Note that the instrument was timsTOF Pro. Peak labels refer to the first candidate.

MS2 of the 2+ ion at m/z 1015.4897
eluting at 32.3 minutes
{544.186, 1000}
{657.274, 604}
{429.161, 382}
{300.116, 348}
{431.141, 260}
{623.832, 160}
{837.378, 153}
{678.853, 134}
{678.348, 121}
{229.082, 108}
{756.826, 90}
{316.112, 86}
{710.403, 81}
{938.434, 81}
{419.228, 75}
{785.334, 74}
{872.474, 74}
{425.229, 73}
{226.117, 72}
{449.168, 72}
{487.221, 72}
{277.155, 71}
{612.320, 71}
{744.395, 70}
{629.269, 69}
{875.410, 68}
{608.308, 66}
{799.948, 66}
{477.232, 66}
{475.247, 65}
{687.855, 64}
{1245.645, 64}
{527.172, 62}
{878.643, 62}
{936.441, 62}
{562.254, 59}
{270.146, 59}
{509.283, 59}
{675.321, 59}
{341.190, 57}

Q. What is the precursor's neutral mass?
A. Using (m/z − 1.00728) × 2, the mass is 2028.965 Da.

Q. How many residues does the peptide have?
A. 19 amino acid residues.

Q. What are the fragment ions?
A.
  608.308 y6
  837.378 y8
  936.441 y9
  1245.645 y12
  229.082 b2
  300.116 b3
  429.161 b4
  544.186 b5
  657.274 b6
  785.334 b7
  678.348 y13-H2O 2+
  678.853 y13-NH3 2+
  226.117 internal QP
  316.112 internal DAE
  431.141 internal DAED

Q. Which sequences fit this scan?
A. (+42.01)-ADAEDIQPLVVDNGTGM(+15.99)VK
Match confidence: 0.99

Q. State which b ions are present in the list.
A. b2, b3, b4, b5, b6 and b7.

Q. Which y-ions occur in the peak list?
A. y6, y8, y9 and y12.

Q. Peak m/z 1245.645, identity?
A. m/z 1245.645 is due to y12, that is, the last 12 residues (PLVVDNGTGMVK), charge 1+.